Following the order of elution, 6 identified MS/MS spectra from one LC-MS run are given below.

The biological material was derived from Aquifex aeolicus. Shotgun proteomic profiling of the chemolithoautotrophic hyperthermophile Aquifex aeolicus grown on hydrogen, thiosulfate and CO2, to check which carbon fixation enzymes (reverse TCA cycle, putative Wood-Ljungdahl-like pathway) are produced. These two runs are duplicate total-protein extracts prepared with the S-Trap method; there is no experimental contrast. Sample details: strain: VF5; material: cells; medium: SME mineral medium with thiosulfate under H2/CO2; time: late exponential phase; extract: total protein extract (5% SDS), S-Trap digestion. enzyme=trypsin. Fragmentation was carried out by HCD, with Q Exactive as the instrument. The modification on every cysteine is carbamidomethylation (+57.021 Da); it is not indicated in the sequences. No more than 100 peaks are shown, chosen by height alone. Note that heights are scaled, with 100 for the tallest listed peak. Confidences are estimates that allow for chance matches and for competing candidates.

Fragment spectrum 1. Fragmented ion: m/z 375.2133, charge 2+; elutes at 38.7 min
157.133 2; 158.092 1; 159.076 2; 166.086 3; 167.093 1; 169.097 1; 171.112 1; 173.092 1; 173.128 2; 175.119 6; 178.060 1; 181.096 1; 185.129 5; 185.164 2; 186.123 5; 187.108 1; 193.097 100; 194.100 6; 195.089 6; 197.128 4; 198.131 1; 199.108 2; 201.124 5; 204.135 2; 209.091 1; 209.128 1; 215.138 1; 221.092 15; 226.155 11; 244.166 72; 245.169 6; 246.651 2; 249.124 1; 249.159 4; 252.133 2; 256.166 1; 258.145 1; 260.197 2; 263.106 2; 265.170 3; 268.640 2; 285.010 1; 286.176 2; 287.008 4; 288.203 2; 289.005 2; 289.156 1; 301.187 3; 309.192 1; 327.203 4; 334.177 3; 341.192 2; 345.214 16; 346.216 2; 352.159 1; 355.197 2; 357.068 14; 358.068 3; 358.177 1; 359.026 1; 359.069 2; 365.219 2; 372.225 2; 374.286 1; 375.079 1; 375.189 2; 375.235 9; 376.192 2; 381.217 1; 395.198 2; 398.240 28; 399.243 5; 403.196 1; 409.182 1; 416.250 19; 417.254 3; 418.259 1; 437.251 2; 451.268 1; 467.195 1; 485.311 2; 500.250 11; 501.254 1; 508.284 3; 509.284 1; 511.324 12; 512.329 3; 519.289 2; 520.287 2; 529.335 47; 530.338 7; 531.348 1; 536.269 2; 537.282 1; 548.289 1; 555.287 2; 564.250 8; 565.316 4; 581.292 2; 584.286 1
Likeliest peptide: GYIATPK
Confidence: 0.90
Marked peaks:
244.17 y2
345.21 y3
416.25 y4
529.34 y5
265.17 y5^2+
221.09 b2
334.18 b3
226.16 y2-H2O
327.20 y3-H2O
398.24 y4-H2O
511.32 y5-H2O
256.17 y5-H2O^2+
193.10 a2
157.13 IA-CO internal
171.11 TP-CO internal
173.09 AT internal
181.10 TP-H2O internal
185.13 IA internal
199.11 TP internal
286.18 IAT internal
194.10 a2 isotope
245.17 y2 isotope
346.22 y3 isotope
399.24 y4-H2O isotope
417.25 y4 isotope
418.26 y4 2nd isotope
512.33 y5-H2O isotope
530.34 y5 isotope

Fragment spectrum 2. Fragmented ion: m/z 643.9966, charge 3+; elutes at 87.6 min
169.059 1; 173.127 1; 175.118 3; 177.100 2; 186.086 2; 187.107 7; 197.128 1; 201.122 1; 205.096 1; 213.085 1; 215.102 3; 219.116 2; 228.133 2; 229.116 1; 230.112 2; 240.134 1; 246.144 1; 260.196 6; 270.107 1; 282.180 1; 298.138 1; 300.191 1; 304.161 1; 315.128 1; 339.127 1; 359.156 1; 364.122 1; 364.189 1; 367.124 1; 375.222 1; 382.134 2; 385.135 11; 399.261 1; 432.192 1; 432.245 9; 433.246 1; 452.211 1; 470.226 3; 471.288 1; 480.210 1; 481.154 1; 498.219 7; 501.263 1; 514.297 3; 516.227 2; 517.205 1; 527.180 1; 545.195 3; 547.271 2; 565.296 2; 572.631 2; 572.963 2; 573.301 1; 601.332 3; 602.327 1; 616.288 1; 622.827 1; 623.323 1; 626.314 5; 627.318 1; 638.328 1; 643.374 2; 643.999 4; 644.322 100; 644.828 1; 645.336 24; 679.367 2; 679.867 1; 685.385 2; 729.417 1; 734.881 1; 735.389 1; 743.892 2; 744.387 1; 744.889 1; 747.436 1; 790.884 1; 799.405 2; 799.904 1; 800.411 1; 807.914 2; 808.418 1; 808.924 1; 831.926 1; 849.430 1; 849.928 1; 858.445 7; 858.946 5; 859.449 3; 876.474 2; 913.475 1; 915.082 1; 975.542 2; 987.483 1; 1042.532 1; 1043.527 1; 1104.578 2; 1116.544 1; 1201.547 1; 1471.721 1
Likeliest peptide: DVTQELKEEEKSPLER
Confidence: 0.99
Marked peaks:
175.12 y1
304.16 y2
514.30 y4
601.33 y5
729.42 y6
1116.54 y9
622.83 y10^2+
679.37 y11^2+
743.89 y12^2+
807.91 y13^2+
858.45 y14^2+
572.63 y14^3+
215.10 b2
1201.55 b10
734.88 y12-H2O^2+
799.41 y13-NH3^2+
849.43 y14-H2O^2+
298.14 b3-H2O
187.11 a2
638.33 prec-NH3^3+
644.00 prec^3+
359.16 TQE internal
516.23 KEEE internal
572.96 y14^3+ isotope
573.30 y14^3+ 2nd isotope
679.87 y11^2+ isotope
735.39 y12-H2O^2+ isotope
744.39 y12^2+ isotope
744.89 y12^2+ 2nd isotope
799.90 y13-NH3^2+ isotope
800.41 y13-NH3^2+ 2nd isotope
808.42 y13^2+ isotope
808.92 y13^2+ 2nd isotope
849.93 y14-H2O^2+ isotope
858.95 y14^2+ isotope
859.45 y14^2+ 2nd isotope

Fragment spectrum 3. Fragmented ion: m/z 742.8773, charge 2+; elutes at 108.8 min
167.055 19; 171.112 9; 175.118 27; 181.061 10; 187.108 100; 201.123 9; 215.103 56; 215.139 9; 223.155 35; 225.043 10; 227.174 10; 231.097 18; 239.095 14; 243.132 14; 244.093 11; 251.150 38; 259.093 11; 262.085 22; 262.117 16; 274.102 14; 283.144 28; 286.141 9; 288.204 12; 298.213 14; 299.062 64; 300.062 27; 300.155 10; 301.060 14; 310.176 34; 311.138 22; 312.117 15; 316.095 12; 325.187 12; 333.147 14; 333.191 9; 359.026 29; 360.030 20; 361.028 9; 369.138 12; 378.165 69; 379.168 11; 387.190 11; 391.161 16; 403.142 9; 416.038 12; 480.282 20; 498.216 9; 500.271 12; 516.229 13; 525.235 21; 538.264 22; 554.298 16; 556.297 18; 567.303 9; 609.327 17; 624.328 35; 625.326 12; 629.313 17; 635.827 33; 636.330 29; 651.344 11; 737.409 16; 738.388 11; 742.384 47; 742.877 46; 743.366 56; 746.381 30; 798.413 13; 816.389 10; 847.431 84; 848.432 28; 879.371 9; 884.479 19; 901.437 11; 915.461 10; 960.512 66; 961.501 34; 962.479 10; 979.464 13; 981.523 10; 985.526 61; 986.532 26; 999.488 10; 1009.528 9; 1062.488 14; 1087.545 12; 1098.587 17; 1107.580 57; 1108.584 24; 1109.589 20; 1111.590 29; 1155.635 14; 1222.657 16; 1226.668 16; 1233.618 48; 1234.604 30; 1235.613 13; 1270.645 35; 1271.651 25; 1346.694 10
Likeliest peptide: DVYFITHEGIYK
Confidence: 0.99
Marked peaks:
310.18 y2
480.28 y4
609.33 y5
746.38 y6
847.43 y7
960.51 y8
1107.58 y9
554.30 y9^2+
1270.65 y10
635.83 y10^2+
215.10 b2
378.17 b3
525.24 b4
1062.49 b9
187.11 a2
742.88 prec^2+
300.16 EGI internal
379.17 b3 isotope
636.33 y10^2+ isotope
848.43 y7 isotope
1108.58 y9 isotope
1109.59 y9 2nd isotope
1271.65 y10 isotope

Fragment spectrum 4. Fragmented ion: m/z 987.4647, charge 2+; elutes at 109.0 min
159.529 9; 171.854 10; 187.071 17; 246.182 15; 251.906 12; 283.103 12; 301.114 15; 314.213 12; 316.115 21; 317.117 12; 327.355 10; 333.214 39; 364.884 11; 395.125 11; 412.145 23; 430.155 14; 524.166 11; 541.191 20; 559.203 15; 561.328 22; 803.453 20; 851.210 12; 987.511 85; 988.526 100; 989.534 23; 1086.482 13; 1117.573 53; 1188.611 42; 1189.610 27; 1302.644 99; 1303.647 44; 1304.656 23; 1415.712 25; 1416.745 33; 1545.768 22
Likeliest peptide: ENGEEINAEGQLEDISVK
Confidence: 0.99
Marked peaks:
246.18 y2
333.21 y3
561.33 y5
803.45 y7
1117.57 y10
1188.61 y11
1302.64 y12
301.11 b3
430.16 b4
559.20 b5
283.10 b3-H2O
412.15 b4-H2O
541.19 b5-H2O
187.07 GE internal
316.12 GEE internal
1189.61 y11 isotope
1303.65 y12 isotope
1304.66 y12 2nd isotope

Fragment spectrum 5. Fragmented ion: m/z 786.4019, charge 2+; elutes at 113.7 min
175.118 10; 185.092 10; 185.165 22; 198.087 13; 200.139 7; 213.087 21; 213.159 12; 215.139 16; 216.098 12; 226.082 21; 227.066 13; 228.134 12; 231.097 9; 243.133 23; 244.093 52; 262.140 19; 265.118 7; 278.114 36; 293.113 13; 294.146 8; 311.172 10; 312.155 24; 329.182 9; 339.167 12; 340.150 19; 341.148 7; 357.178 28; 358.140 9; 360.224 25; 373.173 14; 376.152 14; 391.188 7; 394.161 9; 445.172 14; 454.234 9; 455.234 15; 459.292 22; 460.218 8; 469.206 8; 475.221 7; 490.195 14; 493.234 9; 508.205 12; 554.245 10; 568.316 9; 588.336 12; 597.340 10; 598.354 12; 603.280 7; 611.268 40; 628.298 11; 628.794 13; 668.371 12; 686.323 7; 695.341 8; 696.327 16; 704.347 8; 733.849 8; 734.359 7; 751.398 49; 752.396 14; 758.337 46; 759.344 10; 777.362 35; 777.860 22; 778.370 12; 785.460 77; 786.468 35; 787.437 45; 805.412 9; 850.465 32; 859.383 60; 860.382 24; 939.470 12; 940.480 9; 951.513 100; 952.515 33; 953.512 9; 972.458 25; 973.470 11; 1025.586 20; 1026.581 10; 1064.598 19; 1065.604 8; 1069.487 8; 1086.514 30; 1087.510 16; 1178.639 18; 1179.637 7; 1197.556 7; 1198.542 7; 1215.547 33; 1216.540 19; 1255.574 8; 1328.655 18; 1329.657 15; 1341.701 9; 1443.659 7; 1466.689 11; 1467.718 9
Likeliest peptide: ETYNITVYEVNVK
Confidence: 0.99
Marked peaks:
360.22 y3
459.29 y4
588.34 y5
751.40 y6
850.47 y7
951.51 y8
1064.60 y9
1178.64 y10
1341.70 y11
231.10 b2
394.16 b3
508.21 b4
213.09 b2-H2O
376.15 b3-H2O
490.20 b4-H2O
603.28 b5-H2O
311.17 NIT-H2O internal
329.18 NIT internal
752.40 y6 isotope
952.52 y8 isotope
953.51 y8 2nd isotope
1065.60 y9 isotope
1179.64 y10 isotope

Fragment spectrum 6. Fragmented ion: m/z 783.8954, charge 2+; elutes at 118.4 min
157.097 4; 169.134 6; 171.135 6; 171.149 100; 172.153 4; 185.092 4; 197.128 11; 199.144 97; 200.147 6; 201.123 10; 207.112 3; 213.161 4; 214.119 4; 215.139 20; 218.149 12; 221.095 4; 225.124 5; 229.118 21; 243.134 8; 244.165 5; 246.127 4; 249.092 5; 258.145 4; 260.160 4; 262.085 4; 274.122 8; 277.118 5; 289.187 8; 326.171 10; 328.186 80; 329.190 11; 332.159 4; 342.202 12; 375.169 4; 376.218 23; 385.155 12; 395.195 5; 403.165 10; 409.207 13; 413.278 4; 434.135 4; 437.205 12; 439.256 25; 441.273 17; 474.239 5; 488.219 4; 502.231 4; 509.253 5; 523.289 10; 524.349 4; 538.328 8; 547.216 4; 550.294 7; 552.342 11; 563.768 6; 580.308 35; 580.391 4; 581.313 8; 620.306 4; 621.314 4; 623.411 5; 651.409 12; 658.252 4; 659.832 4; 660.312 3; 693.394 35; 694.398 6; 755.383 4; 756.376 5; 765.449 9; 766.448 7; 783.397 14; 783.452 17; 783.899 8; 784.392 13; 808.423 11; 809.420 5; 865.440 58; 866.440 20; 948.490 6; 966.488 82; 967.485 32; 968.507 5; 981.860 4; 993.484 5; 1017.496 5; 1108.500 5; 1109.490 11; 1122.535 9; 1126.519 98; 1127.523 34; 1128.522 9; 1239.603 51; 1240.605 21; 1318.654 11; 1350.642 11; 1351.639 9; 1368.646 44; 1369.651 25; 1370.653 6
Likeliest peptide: VVELCTGDLGFSAAK
Confidence: 0.99
Marked peaks:
218.15 y2
289.19 y3
376.22 y4
523.29 y5
580.31 y6
693.39 y7
808.42 y8
865.44 y9
966.49 y10
1126.52 y11
563.77 y11^2+
1239.60 y12
620.31 y12^2+
1368.65 y13
199.14 b2
328.19 b3
441.27 b4
201.12 y2-NH3
1108.50 y11-H2O
1109.49 y11-NH3
1350.64 y13-H2O
171.15 a2
413.28 a4
783.90 prec^2+
215.14 EL-CO internal
225.12 EL-H2O internal
229.12 VE internal
243.13 EL internal
246.13 LC-CO internal
262.09 CT internal
274.12 LC internal
342.20 VEL internal
375.17 LCT internal
385.16 ELC-H2O internal
403.17 ELC internal
434.14 CTGD internal
502.23 VELC internal
172.15 a2 isotope
200.15 b2 isotope
329.19 b3 isotope
581.31 y6 isotope
694.40 y7 isotope
809.42 y8 isotope
866.44 y9 isotope
967.49 y10 isotope
1127.52 y11 isotope
1128.52 y11 2nd isotope
1240.61 y12 isotope
1351.64 y13-H2O isotope
1369.65 y13 isotope
1370.65 y13 2nd isotope